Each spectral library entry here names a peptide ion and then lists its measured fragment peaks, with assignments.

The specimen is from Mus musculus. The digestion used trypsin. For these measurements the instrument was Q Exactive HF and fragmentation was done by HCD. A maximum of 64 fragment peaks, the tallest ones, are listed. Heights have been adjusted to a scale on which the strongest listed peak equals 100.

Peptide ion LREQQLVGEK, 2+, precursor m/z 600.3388
84.04 18 imm(E-H2O)
84.08 24 imm(K-NH3)
86.10 25 imm(L/I)
102.06 18 imm(E)
110.07 12
112.09 7 imm(R-NH3)
115.09 11
129.10 40 y1-H2O+
130.09 19 y1-NH3+
136.08 6
147.11 35 y1+
158.09 7
175.12 100
197.13 7
215.14 9
239.15 11
253.17 29 b2-NH3+
258.14 9 y2-H2O+
270.19 10 b2+
290.15 10
303.18 17
303.22 8
303.95 8
328.18 7 b5++
333.18 45 y3+
357.22 9
370.73 6
383.18 10
385.22 9
431.27 12
432.24 14 y4+
473.22 7
522.26 7
542.30 8
560.31 7
577.32 8
582.31 7
590.82 19
591.32 29
593.62 9
593.96 17
627.35 11
644.38 14
655.35 16 b5+
657.33 10
674.36 13
704.37 10
740.44 10 a6+
741.39 9
768.44 21 b6+
769.43 9
803.40 11
804.41 7
811.39 10
839.51 15 a7+
867.51 32 b7+
870.44 7
898.30 14
924.52 18 b8+
928.46 18
930.49 7 y8+
1023.54 8
1024.54 16
1053.57 18 b9+
Assignment confidence: 99%